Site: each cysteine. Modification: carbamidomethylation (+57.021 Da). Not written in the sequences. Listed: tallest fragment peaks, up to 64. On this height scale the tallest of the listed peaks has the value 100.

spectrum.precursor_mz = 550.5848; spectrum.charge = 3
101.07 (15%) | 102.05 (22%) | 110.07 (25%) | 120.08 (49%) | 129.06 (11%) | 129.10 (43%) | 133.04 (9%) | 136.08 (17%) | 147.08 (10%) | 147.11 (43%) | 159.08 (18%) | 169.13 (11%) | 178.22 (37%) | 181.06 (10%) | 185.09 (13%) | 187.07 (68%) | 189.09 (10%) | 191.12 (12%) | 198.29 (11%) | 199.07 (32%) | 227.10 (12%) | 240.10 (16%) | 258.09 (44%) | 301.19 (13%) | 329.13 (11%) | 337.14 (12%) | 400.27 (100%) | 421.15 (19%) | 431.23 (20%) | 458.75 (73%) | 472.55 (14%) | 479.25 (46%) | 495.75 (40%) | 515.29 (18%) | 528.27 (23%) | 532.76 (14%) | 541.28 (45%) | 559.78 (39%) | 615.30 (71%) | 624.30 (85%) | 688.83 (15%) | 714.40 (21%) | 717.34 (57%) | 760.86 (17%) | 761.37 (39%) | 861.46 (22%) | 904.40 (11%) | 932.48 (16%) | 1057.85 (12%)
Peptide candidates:
  ESGEEQEFAQDPRK [99%]
Molecular formula: C68H104N20O28; Intensity explained: 58%; Backbone bonds with an ion: 11 of 13; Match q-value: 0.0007; Observed mass: 1648.733 Da; Residues whose order the peaks leave open: A9-Q10, P12-R13
Peak annotations: 101.07 -> imm Q; 102.05 -> a1; 120.08 -> imm F; 129.10 -> y1-H2O; 147.11 -> y1; 159.08 -> GE-CO internal; 187.07 -> GE internal; 189.09 -> a2; 199.07 -> b2-H2O; 400.27 -> y3; 431.23 -> y7²⁺; 495.75 -> y8²⁺; 515.29 -> y4; 559.78 -> y9²⁺; 615.30 -> y10-H2O²⁺; 624.30 -> y10²⁺; 688.83 -> y11²⁺; 714.40 -> y6; 717.34 -> y12²⁺; 760.86 -> y13²⁺; 861.46 -> y7

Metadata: Sample conditions: run type: standard; material: synthetic tryptic peptide pool. Measured on Orbitrap Fusion ETD (HCD). These are synthetic peptides, not a digest.